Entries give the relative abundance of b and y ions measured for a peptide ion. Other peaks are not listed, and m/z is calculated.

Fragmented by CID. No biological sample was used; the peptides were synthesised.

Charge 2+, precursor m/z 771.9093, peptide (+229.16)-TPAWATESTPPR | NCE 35
272.172, 100 "y2"
331.218, 4199 "b1"
369.224, 1100 "y3"
470.272, 300 "y4"
499.308, 700 "b3"
522.759, 100 "y9(2+)"
557.304, 2800 "y5"
558.278, 700 "y10(2+)"
606.804, 500 "y11(2+)"
685.387, 1200 "b4"
686.347, 700 "y6"
756.424, 1100 "b5"
787.394, 1200 "y7"
857.472, 300 "b6"
858.432, 1700 "y8"
986.514, 1999 "b7"
1044.511, 1100 "y9"
1073.547, 400 "b8"
1115.548, 600 "y10"
1174.594, 1400 "b9"
1212.601, 9999 "y11"
1368.700, 300 "b11"

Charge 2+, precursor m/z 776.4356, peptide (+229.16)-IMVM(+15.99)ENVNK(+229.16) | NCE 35
343.254, 9999 "b1"
474.295, 9999 "b2"
490.319, 5000 "y2"
573.363, 9999 "b3"
703.430, 9999 "y4"
979.508, 5000 "y6"
1209.617, 9999 "y8"

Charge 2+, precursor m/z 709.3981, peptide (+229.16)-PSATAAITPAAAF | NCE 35
476.250, 2423 "y5"
577.298, 6360 "y6"
657.377, 303 "b5"
690.382, 202 "y7"
728.414, 505 "b6"
761.419, 202 "y8"
841.498, 9999 "b7"
942.546, 4948 "b8"
1110.636, 101 "b10"
1181.673, 101 "b11"

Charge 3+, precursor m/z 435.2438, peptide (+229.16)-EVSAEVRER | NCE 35
175.119, 1600 "y1"
230.635, 200 "y3(2+)"
280.169, 9999 "y4(2+)"
304.162, 400 "y2"
344.690, 200 "y5(2+)"
359.213, 400 "b1"
380.209, 100 "y6(2+)"
423.725, 300 "y7(2+)"
458.281, 500 "b2"
473.259, 700 "y8(2+)"
500.785, 700 "b7(2+)"
545.313, 600 "b3"
565.306, 3100 "b8(2+)"
616.350, 700 "b4"
745.393, 3200 "b5"

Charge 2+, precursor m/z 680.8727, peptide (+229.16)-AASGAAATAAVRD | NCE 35
290.146, 100 "y2"
301.207, 900 "b1"
352.190, 100 "y7(2+)"
372.244, 900 "b2"
389.214, 500 "y3"
423.227, 100 "y9(2+)"
451.738, 600 "y10(2+)"
459.276, 600 "b3"
460.251, 600 "y4"
495.254, 900 "y11(2+)"
516.298, 700 "b4"
531.289, 300 "y5"
587.335, 1400 "b5"
614.354, 9999 "b12(2+)"
632.336, 700 "y6"
658.372, 8500 "b6"
703.373, 400 "y7"
729.409, 900 "b7"
774.410, 600 "y8"
830.457, 600 "b8"
845.448, 400 "y9"
901.494, 900 "b9"
902.469, 1200 "y10"
972.531, 1700 "b10"
989.501, 1300 "y11"
1060.538, 1300 "y12"
1071.600, 400 "b11"

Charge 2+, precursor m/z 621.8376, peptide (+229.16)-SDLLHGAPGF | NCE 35
223.108, 200 "y2"
320.160, 7299 "y3"
391.198, 400 "y4"
398.232, 1000 "b5(2+)"
426.742, 2800 "b6(2+)"
432.229, 700 "b2"
448.219, 1100 "y5"
462.261, 4399 "b7(2+)"
510.787, 500 "b8(2+)"
539.298, 1800 "b9(2+)"
545.313, 500 "b3"
585.278, 700 "y6"
658.397, 1500 "b4"
795.456, 1899 "b5"
811.446, 300 "y8"
852.478, 900 "b6"
923.515, 9999 "b7"

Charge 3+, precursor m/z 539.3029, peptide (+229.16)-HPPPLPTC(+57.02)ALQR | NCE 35
175.119, 300 "y1"
232.645, 300 "b2(2+)"
281.171, 700 "b3(2+)"
303.178, 200 "y2"
324.168, 200 "y5(2+)"
329.697, 300 "b4(2+)"
367.229, 6498 "b1"
374.692, 200 "y6(2+)"
386.239, 7597 "b5(2+)"
416.262, 500 "y3"
423.219, 9999 "y7(2+)"
434.766, 300 "b6(2+)"
464.282, 600 "b2"
479.761, 100 "y8(2+)"
485.290, 900 "b7(2+)"
487.299, 600 "y4"
528.287, 1000 "y9(2+)"
561.335, 200 "b3"
565.305, 200 "b8(2+)"
576.813, 300 "y10(2+)"
600.823, 400 "b9(2+)"
625.340, 9701 "y11(2+)"
647.329, 1100 "y5"
657.366, 700 "b10(2+)"
658.387, 100 "b4"
721.395, 800 "b11(2+)"
748.377, 700 "y6"
771.471, 3899 "b5"
845.430, 5097 "y7"
958.514, 200 "y8"
1055.567, 300 "y9"

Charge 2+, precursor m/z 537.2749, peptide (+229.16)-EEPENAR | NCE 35
175.119, 1100 "y1"
246.156, 400 "y2"
358.172, 300 "y6(2+)"
359.213, 2400 "b1"
360.199, 3999 "y3"
488.255, 9999 "b2"
489.242, 3100 "y4"
585.308, 500 "b3"
586.294, 8100 "y5"
714.351, 5297 "b4"
715.337, 3899 "y6"
828.394, 2099 "b5"
899.431, 2199 "b6"

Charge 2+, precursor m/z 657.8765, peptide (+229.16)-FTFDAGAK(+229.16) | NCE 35
376.276, 1300 "y1"
377.239, 1700 "b1"
447.313, 500 "y2"
478.286, 1100 "b2"
504.334, 1600 "y3"
575.371, 9999 "y4"
625.355, 800 "b3"
690.398, 1400 "y5"
740.382, 9599 "b4"
811.419, 1000 "b5"
837.467, 1600 "y6"
868.440, 700 "b6"
938.514, 2900 "y7"
939.477, 1600 "b7"

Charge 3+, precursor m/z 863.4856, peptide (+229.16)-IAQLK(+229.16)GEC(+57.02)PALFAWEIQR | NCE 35
303.178, 300 "y2"
343.254, 1200 "b1"
401.714, 100 "y6(2+)"
414.291, 700 "b2"
416.262, 1999 "y3"
506.850, 1999 "b5(2+)"
535.360, 800 "b6(2+)"
542.350, 1400 "b3"
545.304, 700 "y4"
599.882, 7597 "b7(2+)"
655.434, 900 "b4"
679.897, 6000 "b8(2+)"
695.850, 300 "y11(2+)"
728.423, 500 "b9(2+)"
731.383, 1700 "y5"
763.942, 4499 "b10(2+)"
802.421, 2500 "y6"
820.484, 8398 "b11(2+)"
894.018, 5297 "b12(2+)"
929.537, 3899 "b13(2+)"
949.489, 4299 "y7"
967.511, 2800 "y14(2+)"
1012.692, 400 "b5"
1022.576, 1999 "b14(2+)"
1024.053, 2099 "y15(2+)"
1062.573, 1700 "y8"
1069.713, 200 "b6"
1087.098, 6801 "b15(2+)"
1088.083, 2400 "y16(2+)"
1123.601, 9999 "y17(2+)"
1133.610, 600 "y9"
1143.640, 1300 "b16(2+)"
1198.756, 1100 "b7"
1207.669, 3000 "b17(2+)"
1230.663, 6000 "y10"
1358.787, 500 "b8"
1390.694, 2500 "y11"
1519.736, 100 "y12"
1526.876, 100 "b10"
1576.758, 1800 "y13"
1639.961, 300 "b11"
1934.016, 100 "y14"